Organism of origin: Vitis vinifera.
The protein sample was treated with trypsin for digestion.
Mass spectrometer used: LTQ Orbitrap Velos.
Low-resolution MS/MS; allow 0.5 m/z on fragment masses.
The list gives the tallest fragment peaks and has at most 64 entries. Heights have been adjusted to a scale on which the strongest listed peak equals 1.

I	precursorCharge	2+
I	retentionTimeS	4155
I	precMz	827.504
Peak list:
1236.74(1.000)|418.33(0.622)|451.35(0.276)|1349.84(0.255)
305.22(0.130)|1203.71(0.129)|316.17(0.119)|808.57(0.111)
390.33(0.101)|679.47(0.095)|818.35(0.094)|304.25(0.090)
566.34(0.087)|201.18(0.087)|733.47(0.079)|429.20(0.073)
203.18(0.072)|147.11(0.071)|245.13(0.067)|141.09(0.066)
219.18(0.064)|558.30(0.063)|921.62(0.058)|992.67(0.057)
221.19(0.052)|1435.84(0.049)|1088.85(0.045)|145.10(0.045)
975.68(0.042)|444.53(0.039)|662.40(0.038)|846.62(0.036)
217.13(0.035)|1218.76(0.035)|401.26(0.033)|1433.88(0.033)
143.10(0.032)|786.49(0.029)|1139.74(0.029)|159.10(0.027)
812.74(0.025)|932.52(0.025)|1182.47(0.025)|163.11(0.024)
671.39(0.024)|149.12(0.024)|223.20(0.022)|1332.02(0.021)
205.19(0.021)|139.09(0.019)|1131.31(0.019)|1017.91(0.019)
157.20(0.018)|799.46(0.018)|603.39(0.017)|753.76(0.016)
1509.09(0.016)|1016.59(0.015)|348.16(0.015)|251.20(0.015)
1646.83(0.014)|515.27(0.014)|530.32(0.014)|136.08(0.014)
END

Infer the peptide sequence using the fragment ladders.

The neutral mass of the precursor (m/z 827.504, 2+) is 1652.993 Da.

In the y series, reading runs from the C-terminus and begins at water plus a proton (19.018):
y1 451.35: +432.33 = K(+304.21)
y2 566.34: +114.99 = D
y3 679.47: +113.13 = L/I
y4 808.57: +129.10 = E
y5 921.62: +113.05 = L/I
y6 992.67: +71.05 = A
y7 1139.74: +147.07 = F
y8 1236.74: +97.00 = P
Last y ion to whole peptide (MH+): 417.26 = L/I with the terminal +304.21

The b ladder begins at 1.007 (a proton) and is read from the N-terminus:
b1 418.33: +417.32 = L/I with the terminal +304.21
b? 733.47: +315.14 = a gap that fits E + W (order open)
b? 846.62: +113.15 = L/I
b? 1088.85: +242.23 = a gap that fits E + L/I, or N + Q (order open)
b? 1203.71: +114.86 = D
Spacing between the final b ion and MH+ minus water: 432.28 = K(+304.21)

We match the spectrum to [iTRAQ8plex]-LPFAIEIDK[iTRAQ8plex], calculated mass 1652.996 Da. The steps do not tell L from I, so the letters chosen there are not shown by the ladders.

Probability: 99%
Ions assigned: a1 at 390.33; b1 at 418.33; y1 at 451.35; y2 at 566.34; y3 at 679.47; b4 at 733.47; y4 at 808.57; precursor-H2O^2+ at 818.35; b5 at 846.62; y5 at 921.62; y6 at 992.67; b7 at 1088.85; y7 at 1139.74; b8 at 1203.71; y8-H2O at 1218.76; y8 at 1236.74